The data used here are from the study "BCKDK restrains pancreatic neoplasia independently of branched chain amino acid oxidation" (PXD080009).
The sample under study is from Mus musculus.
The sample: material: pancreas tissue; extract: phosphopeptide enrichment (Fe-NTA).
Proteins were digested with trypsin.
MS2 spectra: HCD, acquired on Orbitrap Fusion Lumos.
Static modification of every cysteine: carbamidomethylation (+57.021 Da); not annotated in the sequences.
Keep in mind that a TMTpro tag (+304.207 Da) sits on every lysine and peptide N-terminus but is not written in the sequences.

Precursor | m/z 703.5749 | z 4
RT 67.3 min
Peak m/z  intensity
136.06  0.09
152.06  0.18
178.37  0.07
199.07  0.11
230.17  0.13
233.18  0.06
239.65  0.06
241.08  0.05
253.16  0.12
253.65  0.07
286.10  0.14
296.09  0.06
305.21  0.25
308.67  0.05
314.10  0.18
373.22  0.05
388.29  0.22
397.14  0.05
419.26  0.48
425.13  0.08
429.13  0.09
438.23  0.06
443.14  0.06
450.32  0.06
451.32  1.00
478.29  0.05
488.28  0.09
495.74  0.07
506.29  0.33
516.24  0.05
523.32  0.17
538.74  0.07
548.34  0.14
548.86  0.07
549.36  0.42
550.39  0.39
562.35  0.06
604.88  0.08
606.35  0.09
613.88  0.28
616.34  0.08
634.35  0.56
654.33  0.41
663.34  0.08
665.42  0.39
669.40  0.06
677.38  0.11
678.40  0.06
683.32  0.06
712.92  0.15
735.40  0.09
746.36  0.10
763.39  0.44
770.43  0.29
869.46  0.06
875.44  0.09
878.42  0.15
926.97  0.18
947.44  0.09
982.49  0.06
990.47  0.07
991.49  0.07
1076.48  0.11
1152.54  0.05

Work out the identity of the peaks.
cleaved tag 305.21; b1 419.26; y1 451.32; a2 478.29; b2-H2O 488.28; b2 506.29; KD internal 548.34; y4++ 549.36; y2 550.39; EK internal 562.35; y5-H2O++ 604.88; a3 606.35; y5++ 613.88; b3-H2O 616.34; b3 634.35; y3 665.42; y6-H2O++ 669.40; EKD internal 677.38; y6++ 678.40; y7-H3PO4++ 712.92; a4 735.40; b4-NH3 746.36; b4 763.39; y8-H3PO4++ 770.43; b5 878.42; b6-H3PO4 947.44; b7-H3PO4 1076.48

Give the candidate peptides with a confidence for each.
NSQEDS(+79.97)EDS(+79.97)EEKDVK, 99%

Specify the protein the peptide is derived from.
Nuclear ubiquitous casein and cyclin-dependent kinase substrate 1 (Nucks1, Q80XU3), residues 53 to 67.

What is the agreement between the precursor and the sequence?
Compared with the calculated m/z (703.5752), the error amounts to -0.5 ppm.

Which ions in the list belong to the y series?
y1, y2, y3, y4, y5 and y6.